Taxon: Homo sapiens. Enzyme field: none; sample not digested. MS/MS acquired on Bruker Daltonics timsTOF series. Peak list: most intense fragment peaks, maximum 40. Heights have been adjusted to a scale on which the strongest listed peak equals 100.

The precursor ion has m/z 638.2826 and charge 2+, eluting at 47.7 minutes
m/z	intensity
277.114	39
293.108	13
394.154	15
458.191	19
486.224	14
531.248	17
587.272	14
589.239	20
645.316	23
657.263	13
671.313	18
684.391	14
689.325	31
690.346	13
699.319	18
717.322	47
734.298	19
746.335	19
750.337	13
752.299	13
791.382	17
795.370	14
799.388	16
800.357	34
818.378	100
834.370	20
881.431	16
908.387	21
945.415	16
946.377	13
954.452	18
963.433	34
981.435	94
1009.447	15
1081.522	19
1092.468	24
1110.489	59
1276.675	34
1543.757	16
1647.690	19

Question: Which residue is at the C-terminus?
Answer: Phenylalanine, written F.

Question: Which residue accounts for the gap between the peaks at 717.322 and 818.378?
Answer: Gap: 101.056 | Match: threonine (T) | Residue mass: 101.048

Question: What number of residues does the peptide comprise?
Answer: Residues: 9.

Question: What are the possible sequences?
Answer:
1. TKDWWTYEF (prob. 99%)

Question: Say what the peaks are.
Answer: 458.191: y3 +YEF | 531.248: b4 | 717.322: b5 +W | 818.378: b6 +T | 981.435: b7 +Y | 1110.489: b8 +E | 277.114: y2-H2O | 699.319: b5-H2O | 800.357: b6-H2O | 963.433: b7-H2O | 1092.468: b8-H2O | 689.325: a5 | 293.108: YE internal | 394.154: TYE internal | 589.239: DWWT internal

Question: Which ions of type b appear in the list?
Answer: b4, b5, b6, b7 and b8.